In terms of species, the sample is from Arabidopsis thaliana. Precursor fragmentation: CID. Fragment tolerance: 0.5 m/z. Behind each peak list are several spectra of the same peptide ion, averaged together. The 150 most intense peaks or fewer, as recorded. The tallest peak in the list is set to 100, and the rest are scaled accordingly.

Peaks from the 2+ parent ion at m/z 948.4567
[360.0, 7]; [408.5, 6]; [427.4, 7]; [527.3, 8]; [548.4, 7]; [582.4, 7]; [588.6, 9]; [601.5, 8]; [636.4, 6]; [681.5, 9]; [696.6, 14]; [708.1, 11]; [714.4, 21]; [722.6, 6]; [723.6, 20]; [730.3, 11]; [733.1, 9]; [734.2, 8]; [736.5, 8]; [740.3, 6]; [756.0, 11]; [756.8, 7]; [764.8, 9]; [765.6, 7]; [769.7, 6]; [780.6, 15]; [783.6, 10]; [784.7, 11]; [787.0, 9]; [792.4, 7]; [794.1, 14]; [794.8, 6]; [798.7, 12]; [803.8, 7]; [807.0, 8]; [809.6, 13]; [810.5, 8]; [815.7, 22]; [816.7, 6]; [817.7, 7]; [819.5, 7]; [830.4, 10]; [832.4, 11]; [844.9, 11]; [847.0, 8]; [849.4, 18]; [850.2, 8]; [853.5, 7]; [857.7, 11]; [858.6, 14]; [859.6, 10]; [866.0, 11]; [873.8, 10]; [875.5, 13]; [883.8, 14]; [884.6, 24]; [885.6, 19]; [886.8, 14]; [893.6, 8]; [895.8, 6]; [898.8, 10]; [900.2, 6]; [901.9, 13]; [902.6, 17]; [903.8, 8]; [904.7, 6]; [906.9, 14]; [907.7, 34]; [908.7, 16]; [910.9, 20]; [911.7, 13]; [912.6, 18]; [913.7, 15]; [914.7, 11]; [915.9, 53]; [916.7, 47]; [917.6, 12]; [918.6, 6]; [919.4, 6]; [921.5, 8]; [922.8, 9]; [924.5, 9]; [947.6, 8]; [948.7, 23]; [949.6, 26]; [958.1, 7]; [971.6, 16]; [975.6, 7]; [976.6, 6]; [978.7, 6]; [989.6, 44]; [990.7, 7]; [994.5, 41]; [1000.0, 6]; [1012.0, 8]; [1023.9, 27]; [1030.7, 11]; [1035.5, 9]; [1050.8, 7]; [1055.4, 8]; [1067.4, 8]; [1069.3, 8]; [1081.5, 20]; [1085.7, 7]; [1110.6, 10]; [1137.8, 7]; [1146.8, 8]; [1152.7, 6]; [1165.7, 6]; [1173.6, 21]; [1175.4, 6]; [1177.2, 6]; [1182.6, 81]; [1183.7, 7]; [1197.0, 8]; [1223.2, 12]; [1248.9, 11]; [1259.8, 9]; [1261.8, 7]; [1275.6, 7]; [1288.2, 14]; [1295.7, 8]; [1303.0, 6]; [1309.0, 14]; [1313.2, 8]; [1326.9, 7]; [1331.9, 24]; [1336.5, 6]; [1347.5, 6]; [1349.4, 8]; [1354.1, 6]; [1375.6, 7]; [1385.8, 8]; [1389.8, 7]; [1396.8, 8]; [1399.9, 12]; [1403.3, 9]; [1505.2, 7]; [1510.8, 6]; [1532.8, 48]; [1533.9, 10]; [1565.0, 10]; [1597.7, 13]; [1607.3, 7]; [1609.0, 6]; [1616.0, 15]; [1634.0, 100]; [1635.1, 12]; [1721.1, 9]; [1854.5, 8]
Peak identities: 723.6 (y6), 907.7 (y8 +PS), 994.5 (y9 +S), 1081.5 (y10 +S), 1182.6 (y11 +T), 1295.7 (y12 +I), 1396.8 (y13 +T), 1565.0 (y15 +PA), 601.5 (b6), 714.4 (b7 +I), 815.7 (b8 +T), 902.6 (b9 +S), 989.6 (b10 +S), 1173.6 (b12 +PS), 1385.8 (b14 +PD), 1532.8 (b15 +F), 1634.0 (b16 +T), 792.4 (y7-H2O), 696.6 (b7-H2O), 884.6 (b9-H2O), 971.6 (b10-H2O), 816.7 (b8 M+1), 903.8 (b9 M+1), 908.7 (y8 M+1), 990.7 (b10 M+1), 1183.7 (y11 M+1), 1533.9 (b15 M+1), 1635.1 (b16 M+1)
Candidate peptides:
1) SPFPATITSSPSPDFTPF: 99%
Mods: none | Molecular formula: C89H126N18O28 | Calculated monoisotopic mass: 1894.8989 Da | Matched intensity: 34% | Backbone bonds with an ion: 11 of 17 | Protein: GCN5-related N-acetyltransferase 8 (GNAT8, Q9ZV06) | Position in protein: 92-109 | Protein's organism: Arabidopsis thaliana | Residues whose order the peaks leave open: S1-F3, P4-A5, P11-S12, P13-D14, P17-F18